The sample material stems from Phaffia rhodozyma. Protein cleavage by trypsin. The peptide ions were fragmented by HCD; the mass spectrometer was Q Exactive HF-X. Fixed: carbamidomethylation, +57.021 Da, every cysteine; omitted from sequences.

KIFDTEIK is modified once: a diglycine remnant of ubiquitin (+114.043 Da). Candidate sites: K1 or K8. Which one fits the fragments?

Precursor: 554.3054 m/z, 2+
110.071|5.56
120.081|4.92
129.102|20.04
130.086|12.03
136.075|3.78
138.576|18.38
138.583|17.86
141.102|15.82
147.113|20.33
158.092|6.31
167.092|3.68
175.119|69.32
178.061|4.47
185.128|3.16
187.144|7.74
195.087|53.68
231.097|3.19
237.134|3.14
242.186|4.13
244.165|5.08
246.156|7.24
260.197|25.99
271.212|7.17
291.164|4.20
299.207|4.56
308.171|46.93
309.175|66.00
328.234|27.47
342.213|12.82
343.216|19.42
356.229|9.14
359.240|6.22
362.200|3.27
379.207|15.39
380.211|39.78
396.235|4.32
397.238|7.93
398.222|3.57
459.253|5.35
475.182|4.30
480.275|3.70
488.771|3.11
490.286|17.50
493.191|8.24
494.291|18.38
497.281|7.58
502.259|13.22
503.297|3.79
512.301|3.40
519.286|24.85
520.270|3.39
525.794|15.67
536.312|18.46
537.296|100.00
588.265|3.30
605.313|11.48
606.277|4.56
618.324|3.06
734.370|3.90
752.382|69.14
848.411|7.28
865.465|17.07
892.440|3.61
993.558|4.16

K1 accounts for y1 at 147.113, y2 at 260.197 and y6 at 752.382, which K8 cannot do. K1 is the site: K(+114.04)IFDTEIK.

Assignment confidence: almost certain, 99%
Peak annotations: 147.113 -> y1, 260.197 -> y2, 490.286 -> y4, 605.313 -> y5, 752.382 -> y6, 865.465 -> y7, 356.229 -> b2, 503.297 -> b3, 618.324 -> b4, 848.411 -> b6, 129.102 -> y1-H2O, 130.086 -> y1-NH3, 242.186 -> y2-H2O, 237.134 -> y4-NH3 2+, 734.370 -> y6-H2O, 328.234 -> a2, 493.191 -> int(FDTE), 120.081 -> F immonium